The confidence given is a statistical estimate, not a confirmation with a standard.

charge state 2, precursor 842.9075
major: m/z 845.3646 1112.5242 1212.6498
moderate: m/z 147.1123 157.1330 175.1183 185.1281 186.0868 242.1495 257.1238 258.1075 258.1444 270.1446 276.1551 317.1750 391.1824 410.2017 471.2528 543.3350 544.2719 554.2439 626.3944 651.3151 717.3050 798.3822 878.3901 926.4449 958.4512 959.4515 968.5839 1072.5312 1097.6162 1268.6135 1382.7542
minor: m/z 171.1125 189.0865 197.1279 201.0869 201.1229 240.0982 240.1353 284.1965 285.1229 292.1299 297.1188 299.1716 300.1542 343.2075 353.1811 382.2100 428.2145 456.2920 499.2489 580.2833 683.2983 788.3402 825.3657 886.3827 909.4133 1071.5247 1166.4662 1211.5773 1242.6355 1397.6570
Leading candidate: SSLEGVWQFAYQNR (confident, 99%)
Mods: none; Monoisotopic mass: 1683.8005 Da; Intensity explained: 20%; Precursor neutral mass: 1683.800 Da; Residues the ladder does not order: S1-L3, E4-G5, Y11-N13
Interpreted peaks: y8 at 1112.52, y7 at 926.44, y1 at 175.12, y6 at 798.38, b3-H2O at 270.14, y5 at 651.32, y4 at 580.28, y7-NH3 at 909.41, y11 at 1397.66, y9 at 1211.58, LEG internal at 300.15
Likely interfering peptide: IAEGAGLILGAYYDEK, charge 2, m/z 841.94; its peaks: y1 at 147.11, b2 at 185.13, y2 at 276.16, y3 at 391.18, b6 at 499.25, y4 at 554.24, y5 at 717.31, y6 at 788.34, y7 at 845.36, y8 at 958.45

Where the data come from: Sample details: organism: Cuerna striata; material: spermatostyles (pooled from several males); extract: SDS-PAGE gel slice, in-gel tryptic digest; fraction: gel slice 4. Digestion: trypsin. Instrument for these spectra: Orbitrap Fusion Lumos.